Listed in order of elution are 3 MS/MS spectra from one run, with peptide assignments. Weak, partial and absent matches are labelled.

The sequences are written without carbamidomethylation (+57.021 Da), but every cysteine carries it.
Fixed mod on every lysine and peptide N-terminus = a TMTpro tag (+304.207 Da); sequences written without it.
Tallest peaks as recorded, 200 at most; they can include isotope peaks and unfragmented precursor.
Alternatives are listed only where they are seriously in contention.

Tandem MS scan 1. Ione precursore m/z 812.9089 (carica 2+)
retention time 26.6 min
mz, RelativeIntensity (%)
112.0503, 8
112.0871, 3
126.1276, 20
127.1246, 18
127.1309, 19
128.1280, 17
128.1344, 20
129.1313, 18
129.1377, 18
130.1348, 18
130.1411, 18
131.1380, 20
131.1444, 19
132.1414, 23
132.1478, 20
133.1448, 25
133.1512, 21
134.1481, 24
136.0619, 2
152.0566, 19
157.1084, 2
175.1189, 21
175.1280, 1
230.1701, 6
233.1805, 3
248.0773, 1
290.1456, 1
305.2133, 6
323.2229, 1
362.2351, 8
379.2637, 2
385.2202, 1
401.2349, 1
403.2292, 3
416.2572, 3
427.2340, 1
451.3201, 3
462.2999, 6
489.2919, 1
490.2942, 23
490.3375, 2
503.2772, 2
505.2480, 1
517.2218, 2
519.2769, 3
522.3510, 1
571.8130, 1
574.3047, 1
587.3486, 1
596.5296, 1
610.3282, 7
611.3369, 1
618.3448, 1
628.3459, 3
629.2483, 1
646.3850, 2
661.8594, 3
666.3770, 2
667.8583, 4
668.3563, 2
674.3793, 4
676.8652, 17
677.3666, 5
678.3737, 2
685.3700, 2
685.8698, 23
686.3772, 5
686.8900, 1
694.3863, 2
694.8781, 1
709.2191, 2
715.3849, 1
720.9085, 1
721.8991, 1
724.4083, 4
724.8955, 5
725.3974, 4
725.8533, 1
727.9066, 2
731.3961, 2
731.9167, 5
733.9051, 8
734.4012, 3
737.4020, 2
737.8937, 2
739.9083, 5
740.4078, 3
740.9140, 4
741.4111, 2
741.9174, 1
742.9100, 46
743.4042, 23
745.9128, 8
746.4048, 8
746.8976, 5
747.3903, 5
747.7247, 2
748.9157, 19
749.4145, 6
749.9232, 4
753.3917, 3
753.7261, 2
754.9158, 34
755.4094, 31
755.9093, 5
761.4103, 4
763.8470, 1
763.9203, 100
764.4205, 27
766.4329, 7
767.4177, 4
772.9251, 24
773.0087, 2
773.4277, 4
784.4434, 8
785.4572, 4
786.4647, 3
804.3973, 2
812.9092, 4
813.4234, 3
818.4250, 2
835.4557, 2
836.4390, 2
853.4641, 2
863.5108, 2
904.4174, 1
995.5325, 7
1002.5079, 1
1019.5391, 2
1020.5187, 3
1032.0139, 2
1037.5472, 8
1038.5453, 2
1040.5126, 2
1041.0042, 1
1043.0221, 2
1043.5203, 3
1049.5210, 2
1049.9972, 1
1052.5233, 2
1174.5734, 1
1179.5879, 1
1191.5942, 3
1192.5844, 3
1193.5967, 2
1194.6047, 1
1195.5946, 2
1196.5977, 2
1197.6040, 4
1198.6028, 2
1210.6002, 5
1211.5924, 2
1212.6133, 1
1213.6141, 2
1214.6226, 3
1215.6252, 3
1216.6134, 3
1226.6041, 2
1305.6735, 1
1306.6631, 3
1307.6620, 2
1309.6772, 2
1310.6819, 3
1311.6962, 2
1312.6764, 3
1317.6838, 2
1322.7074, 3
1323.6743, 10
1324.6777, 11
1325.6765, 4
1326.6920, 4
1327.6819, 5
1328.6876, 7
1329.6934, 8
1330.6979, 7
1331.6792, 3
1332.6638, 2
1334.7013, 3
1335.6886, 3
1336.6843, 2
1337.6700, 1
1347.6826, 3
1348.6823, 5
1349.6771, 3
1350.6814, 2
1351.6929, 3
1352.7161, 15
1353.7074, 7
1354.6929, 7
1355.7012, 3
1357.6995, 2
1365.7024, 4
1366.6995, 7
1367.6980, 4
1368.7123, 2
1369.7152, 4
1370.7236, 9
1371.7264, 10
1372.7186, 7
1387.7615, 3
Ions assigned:
- y1, 175.1189
- y2, 290.1456
- y3, 403.2292
- y6, 784.4434
- b1, 362.2351
- b2, 490.2942
- b3, 587.3486
- b4, 674.3793
- b10^2, 725.8533
- y1-H2O, 157.1084
- y3-H2O, 385.2202
- y6-H2O, 766.4329
- y6-NH3, 767.4177
- y7-H3PO4, 853.4641
- y7-H3PO4^2, 427.2340
- y9-H3PO4, 1037.5472
- y9-H3PO4^2, 519.2769
- b10-H3PO4, 1352.7161
- b10-H3PO4^2, 676.8652
- a2, 462.2999
- a4, 646.3850
- p-H3PO4^2, 763.9203
- p-NH3^2, 804.3973
- p^2, 812.9092
- internal PQRLD, 610.3282
- imm(R-NH3), 112.0871
- whole tag, 305.2133
- tag reporter, 126.1276
- tag reporter, 127.1246
- tag reporter, 127.1309
- tag reporter, 128.1280
- tag reporter, 128.1344
- tag reporter, 129.1313
- tag reporter, 129.1377
- tag reporter, 130.1348
- tag reporter, 130.1411
- tag reporter, 131.1380
- tag reporter, 131.1444
- tag reporter, 132.1414
- tag reporter, 132.1478
- tag reporter, 133.1448
- tag reporter, 133.1512
- tag reporter, 134.1481
- internal PQRLD+i, 611.3369
- b10-H3PO4^2+i, 677.3666
- p-H3PO4^2+i, 764.4205
- y9-H3PO4+i, 1038.5453
Putative IDs:
#1 GQPSS[+79.9663]PQRLDR | 0.98
Mods: phosphorylation on S5
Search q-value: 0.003
Source protein: CD2 antigen cytoplasmic tail-binding protein 2 (CD2BP2, O95400)
Neutral mass: 1623.803 Da
Cleavage: one end was not made by the enzyme
Stretches of unproven order: P6-R8

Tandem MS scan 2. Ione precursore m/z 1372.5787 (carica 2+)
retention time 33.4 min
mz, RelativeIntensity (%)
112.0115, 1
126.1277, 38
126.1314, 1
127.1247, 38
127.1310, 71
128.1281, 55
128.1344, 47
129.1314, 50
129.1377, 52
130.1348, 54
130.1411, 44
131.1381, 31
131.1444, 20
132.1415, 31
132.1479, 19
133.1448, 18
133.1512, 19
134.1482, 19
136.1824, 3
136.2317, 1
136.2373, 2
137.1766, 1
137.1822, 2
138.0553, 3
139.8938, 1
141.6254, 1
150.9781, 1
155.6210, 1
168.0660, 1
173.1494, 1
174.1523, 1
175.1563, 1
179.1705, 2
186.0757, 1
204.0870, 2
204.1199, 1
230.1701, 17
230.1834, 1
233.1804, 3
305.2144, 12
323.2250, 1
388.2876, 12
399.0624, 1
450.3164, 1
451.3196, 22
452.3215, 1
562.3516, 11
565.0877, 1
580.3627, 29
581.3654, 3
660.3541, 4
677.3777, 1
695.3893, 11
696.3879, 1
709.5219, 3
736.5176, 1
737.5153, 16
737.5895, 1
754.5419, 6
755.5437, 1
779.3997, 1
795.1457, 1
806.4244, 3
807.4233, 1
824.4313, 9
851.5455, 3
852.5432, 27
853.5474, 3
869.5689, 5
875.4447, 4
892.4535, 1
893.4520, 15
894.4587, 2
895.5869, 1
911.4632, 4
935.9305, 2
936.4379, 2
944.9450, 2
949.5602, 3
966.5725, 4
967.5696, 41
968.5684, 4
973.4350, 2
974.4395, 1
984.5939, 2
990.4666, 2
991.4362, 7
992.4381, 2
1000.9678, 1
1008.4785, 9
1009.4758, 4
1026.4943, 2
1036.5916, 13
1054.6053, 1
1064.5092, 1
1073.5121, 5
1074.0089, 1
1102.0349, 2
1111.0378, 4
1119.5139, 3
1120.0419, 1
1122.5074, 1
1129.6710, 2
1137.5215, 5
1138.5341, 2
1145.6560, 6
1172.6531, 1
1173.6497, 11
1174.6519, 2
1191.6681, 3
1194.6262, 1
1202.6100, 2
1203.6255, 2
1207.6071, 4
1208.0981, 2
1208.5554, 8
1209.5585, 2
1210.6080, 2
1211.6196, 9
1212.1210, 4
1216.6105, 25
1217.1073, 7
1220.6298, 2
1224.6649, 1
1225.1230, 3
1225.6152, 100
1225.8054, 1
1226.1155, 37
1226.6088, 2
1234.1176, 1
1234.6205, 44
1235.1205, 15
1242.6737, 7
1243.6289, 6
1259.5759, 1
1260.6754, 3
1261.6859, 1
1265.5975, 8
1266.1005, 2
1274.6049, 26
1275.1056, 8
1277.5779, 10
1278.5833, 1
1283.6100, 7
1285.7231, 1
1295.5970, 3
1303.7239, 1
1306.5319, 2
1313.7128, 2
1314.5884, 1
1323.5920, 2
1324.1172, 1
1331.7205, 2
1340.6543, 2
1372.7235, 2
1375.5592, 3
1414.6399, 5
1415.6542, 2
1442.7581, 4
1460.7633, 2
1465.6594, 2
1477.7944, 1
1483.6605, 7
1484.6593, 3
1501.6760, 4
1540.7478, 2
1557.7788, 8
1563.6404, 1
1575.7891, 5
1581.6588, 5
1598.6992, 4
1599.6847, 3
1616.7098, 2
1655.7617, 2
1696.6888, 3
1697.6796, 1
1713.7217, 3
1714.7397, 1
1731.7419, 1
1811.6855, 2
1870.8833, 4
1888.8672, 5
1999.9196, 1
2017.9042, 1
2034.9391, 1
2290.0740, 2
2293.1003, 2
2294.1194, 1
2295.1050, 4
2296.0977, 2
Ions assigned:
- y1, 451.3196
- y2, 580.3627
- y3, 695.3893
- y4, 824.4313
- y5, 991.4362
- y8, 1306.5319
- b1, 737.5153
- b2, 852.5432
- b3, 967.5696
- y2-H2O, 562.3516
- y3-H2O, 677.3777
- y4-H2O, 806.4244
- y5-H3PO4, 893.4520
- y6-H3PO4, 1008.4785
- y7-H3PO4, 1137.5215
- y8-H3PO4, 1208.5554
- y9-H3PO4, 1375.5592
- b3-H2O, 949.5602
- b4-H3PO4, 1036.5916
- b5-H3PO4, 1173.6497
- b6-H3PO4, 1340.6543
- b9-H3PO4, 1655.7617
- a1, 709.5219
- p-H3PO4^2, 1323.5920
- whole tag, 305.2144
- tag reporter, 126.1277
- tag reporter, 126.1314
- tag reporter, 127.1247
- tag reporter, 127.1310
- tag reporter, 128.1281
- tag reporter, 128.1344
- tag reporter, 129.1314
- tag reporter, 129.1377
- tag reporter, 130.1348
- tag reporter, 130.1411
- tag reporter, 131.1381
- tag reporter, 131.1444
- tag reporter, 132.1415
- tag reporter, 132.1479
- tag reporter, 133.1448
- tag reporter, 133.1512
- tag reporter, 134.1482
- y1+i, 452.3215
- y2+i, 581.3654
- y3+i, 696.3879
- y4-H2O+i, 807.4233
- b2+i, 853.5474
- y5-H3PO4+i, 894.4587
- b3+i, 968.5684
- y5+i, 992.4381
- y6-H3PO4+i, 1009.4758
- y7-H3PO4+i, 1138.5341
- b5-H3PO4+i, 1174.6519
- y8-H3PO4+i, 1209.5585
Putative IDs:
#1 KDDS[+79.9663]HS[+79.9663]AEDS[+79.9663]EDEK | 0.80
Neutral mass: 2743.143 Da

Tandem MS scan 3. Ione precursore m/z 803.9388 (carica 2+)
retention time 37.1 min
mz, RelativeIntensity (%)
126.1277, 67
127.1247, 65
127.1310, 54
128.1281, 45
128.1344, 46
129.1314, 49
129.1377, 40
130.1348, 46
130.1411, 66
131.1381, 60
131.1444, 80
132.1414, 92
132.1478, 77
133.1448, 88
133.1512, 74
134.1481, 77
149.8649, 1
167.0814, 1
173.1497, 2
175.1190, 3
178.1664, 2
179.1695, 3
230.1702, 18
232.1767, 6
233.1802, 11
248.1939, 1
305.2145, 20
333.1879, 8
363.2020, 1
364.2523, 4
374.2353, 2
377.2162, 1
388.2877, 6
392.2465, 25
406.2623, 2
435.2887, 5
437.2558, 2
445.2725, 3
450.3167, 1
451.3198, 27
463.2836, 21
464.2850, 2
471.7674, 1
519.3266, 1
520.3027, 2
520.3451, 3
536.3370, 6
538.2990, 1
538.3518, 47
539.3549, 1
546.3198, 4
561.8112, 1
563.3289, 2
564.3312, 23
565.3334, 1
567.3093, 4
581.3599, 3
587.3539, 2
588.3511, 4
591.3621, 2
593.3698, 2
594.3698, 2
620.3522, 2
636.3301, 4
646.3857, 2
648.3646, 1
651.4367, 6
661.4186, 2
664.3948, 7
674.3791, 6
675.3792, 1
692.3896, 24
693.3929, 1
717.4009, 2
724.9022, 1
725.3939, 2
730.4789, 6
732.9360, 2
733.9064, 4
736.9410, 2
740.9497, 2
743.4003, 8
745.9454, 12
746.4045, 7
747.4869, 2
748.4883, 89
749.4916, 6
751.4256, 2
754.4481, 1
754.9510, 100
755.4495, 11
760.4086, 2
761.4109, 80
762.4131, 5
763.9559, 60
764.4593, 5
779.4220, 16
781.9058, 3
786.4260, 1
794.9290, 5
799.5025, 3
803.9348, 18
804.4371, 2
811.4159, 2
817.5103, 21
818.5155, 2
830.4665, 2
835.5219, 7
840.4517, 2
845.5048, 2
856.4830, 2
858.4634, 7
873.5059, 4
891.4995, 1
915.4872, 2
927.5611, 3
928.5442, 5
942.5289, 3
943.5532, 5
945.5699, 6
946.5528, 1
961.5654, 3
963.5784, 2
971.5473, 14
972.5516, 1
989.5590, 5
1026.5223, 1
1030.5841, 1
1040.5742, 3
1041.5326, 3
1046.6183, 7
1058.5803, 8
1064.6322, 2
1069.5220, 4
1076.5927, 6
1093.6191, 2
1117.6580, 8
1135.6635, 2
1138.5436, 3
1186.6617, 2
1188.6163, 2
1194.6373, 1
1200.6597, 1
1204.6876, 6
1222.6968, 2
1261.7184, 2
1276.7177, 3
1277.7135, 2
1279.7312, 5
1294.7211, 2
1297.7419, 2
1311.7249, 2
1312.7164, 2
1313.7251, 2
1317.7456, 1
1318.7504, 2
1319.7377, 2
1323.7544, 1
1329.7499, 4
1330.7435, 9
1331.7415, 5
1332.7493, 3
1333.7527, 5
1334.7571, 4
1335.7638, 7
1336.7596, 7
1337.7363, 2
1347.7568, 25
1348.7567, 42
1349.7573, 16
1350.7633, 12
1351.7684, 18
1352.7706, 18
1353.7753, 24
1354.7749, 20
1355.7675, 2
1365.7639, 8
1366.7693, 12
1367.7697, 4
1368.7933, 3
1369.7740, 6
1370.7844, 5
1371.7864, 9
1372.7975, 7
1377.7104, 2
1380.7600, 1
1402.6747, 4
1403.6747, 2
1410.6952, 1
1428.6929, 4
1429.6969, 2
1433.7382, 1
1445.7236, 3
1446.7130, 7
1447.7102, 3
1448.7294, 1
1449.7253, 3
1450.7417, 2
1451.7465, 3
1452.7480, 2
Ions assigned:
- y1, 451.3198
- y2, 538.3518
- y3, 651.4367
- y4, 748.4883
- y5, 915.4872
- b1, 392.2465
- b2, 463.2836
- b3, 564.3312
- b4, 692.3896
- b7, 1069.5220
- y2-H2O, 520.3451
- y4-H2O, 730.4789
- y5-H3PO4, 817.5103
- y6-H3PO4, 945.5699
- y6-NH3, 1026.5223
- y7-H3PO4, 1046.6183
- y8-H3PO4, 1117.6580
- b2-H2O, 445.2725
- b3-H2O, 546.3198
- b4-H2O, 674.3791
- b5-H3PO4, 761.4109
- b6-H3PO4, 858.4634
- b7-H3PO4, 971.5473
- b8-H3PO4, 1058.5803
- b8-H2O, 1138.5436
- a1, 364.2523
- a2, 435.2887
- a3, 536.3370
- a4, 664.3948
- a7, 1041.5326
- p-H3PO4^2, 754.9510
- p-H2O^2, 794.9290
- p^2, 803.9348
- whole tag, 305.2145
- tag reporter, 126.1277
- tag reporter, 127.1247
- tag reporter, 127.1310
- tag reporter, 128.1281
- tag reporter, 128.1344
- tag reporter, 129.1314
- tag reporter, 129.1377
- tag reporter, 130.1348
- tag reporter, 130.1411
- tag reporter, 131.1381
- tag reporter, 131.1444
- tag reporter, 132.1414
- tag reporter, 132.1478
- tag reporter, 133.1448
- tag reporter, 133.1512
- tag reporter, 134.1481
- b2+i, 464.2850
- y2+i, 539.3549
- b3+i, 565.3334
- b4-H2O+i, 675.3792
- b4+i, 693.3929
- y4+i, 749.4916
- p-H3PO4^2+i, 755.4495
- b5-H3PO4+i, 762.4131
- p^2+i, 804.4371
- y5-H3PO4+i, 818.5155
- b7-H3PO4+i, 972.5516
Putative IDs:
#1 SATQS[+79.9663]PISK | 0.99
Mods: phosphorylation on S5
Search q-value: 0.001
Source protein: Myb-binding protein 1A (MYBBP1A, Q9BQG0)
Neutral mass: 1605.863 Da
Cleavage: one end was not made by the enzyme
Stretches of unproven order: none

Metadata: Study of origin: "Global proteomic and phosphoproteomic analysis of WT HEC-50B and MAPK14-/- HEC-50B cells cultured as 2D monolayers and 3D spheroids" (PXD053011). Sample from Homo sapiens. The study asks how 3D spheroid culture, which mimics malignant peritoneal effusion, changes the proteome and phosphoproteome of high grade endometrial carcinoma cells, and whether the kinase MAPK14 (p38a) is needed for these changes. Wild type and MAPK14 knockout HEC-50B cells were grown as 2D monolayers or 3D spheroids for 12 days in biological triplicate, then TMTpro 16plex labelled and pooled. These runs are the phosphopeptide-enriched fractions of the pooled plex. The sample: strain: HEC-50B; material: cells; time: 12 days culture; extract: phosphopeptides (Fe-NTA enrichment); mixed conditions: wild type and MAPK14 knockout, 2D monolayer and 3D spheroid; fraction: 1. Proteolytic enzyme: trypsin. The instrument in this experiment was Orbitrap Exploris 480; ions were fragmented by HCD.